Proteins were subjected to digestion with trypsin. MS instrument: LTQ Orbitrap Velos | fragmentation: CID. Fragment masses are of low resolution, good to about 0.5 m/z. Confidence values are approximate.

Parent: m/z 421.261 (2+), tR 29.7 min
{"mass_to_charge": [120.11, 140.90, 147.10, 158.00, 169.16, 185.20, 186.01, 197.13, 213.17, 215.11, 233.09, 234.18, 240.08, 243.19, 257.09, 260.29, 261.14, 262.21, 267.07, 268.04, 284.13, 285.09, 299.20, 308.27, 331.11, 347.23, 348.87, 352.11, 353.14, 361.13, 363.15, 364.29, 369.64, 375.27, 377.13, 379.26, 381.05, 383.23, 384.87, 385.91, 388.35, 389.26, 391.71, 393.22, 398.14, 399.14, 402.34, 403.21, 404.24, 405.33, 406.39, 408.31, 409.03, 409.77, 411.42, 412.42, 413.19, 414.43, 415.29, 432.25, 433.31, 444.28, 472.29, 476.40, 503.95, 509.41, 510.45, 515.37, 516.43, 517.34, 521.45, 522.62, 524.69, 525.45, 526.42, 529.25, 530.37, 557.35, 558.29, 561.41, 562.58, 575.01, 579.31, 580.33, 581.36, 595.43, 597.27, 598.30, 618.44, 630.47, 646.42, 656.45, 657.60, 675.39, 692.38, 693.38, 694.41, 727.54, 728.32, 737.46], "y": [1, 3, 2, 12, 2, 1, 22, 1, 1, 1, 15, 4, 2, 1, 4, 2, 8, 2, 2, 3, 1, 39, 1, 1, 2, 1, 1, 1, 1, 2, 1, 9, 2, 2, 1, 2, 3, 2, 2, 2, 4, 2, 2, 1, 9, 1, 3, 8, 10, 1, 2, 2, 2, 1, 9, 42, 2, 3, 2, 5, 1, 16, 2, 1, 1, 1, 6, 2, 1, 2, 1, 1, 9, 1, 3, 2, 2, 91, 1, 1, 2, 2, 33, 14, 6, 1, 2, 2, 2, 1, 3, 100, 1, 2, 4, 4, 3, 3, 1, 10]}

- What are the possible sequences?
  1. NAVLPLSK (prob. 99%)

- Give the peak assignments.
  158.00 is a_2; 186.01 is b_2; 234.18 is y_2; 257.09 is a_3; 268.04 is b_3-NH3; 285.09 is b_3; 364.29 is y_7^2; 398.14 is b_4; 399.14 is b_4+i; 412.42 is precursor-H2O^2; 444.28 is y_4; 557.35 is y_5; 558.29 is y_5+i; 656.45 is y_6; 657.60 is y_6+i; 727.54 is y_7

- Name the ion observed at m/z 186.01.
  The ion at m/z 186.01 is b_2, corresponding to the first 2 residues (NA), charge 1+.

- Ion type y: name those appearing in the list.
  y2, y4, y5, y6 and y7.

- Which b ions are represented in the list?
  b2, b3 and b4.